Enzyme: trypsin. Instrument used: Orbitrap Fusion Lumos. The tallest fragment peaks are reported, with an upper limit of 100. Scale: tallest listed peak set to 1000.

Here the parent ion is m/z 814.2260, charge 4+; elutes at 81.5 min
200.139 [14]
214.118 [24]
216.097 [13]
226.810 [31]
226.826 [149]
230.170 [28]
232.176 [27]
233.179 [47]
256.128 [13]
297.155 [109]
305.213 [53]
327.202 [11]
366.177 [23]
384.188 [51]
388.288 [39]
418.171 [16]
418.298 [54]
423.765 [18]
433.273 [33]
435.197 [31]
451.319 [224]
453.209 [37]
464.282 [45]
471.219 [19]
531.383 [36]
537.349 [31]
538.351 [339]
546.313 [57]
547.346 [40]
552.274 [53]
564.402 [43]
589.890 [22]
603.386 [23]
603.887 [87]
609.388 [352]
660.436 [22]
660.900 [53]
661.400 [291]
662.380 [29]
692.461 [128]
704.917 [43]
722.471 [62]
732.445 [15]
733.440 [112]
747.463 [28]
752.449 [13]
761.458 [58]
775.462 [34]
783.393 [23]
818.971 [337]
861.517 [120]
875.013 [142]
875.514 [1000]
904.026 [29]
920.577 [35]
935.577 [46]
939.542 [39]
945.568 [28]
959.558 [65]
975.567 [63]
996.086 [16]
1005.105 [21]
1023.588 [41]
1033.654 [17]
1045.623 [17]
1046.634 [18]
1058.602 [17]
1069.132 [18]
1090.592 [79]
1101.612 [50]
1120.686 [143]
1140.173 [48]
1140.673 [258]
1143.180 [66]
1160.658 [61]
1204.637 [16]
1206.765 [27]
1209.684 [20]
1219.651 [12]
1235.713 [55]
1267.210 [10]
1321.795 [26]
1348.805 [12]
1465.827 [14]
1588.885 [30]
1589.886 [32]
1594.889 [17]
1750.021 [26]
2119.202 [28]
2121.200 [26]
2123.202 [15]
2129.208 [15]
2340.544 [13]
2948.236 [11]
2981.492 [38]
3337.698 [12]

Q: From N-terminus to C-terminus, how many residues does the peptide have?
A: 22 amino acid residues.

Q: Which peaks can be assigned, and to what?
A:
- b10 2+, 875.514
- y3, 609.388
- y2, 538.351
- b9 2+, 818.971
- y1, 451.319
- b4, 733.440
- internal-PAQ, 297.155
- b7, 1090.592
- b12 2+, 959.558
- b6, 975.567
- y4, 722.471
- b1, 418.298
- cleaved tag, 305.213
- internal-PAQS, 384.188
- b15-H2O 2+, 1101.612
- y16 2+, 1140.173
- y6, 935.577
- b13 2+, 1023.588
- b2, 531.383
- internal-N(deam)NK(tmtpro)I, 775.462
- internal-N(deam)NK(tmtpro), 662.380
- b10, 1750.021
- internal-VN, 214.118
- internal-NK(tmtpro)I, 660.436
- b17 2+, 1209.684
- internal-PAQSS, 471.219
- b8, 1204.637
- internal-QS, 216.097
- internal-VNL, 327.202

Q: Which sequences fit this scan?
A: (tmtpro)-LISDLEN(deam)NK(tmtpro)IPAQSSVVNLASK(tmtpro) (95%)

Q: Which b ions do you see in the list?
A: b1, b2, b4, b6, b7, b8, b9, b10, b12, b13 and b17.

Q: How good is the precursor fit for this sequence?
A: Theoretical m/z 814.2260; mass error -0.1 ppm.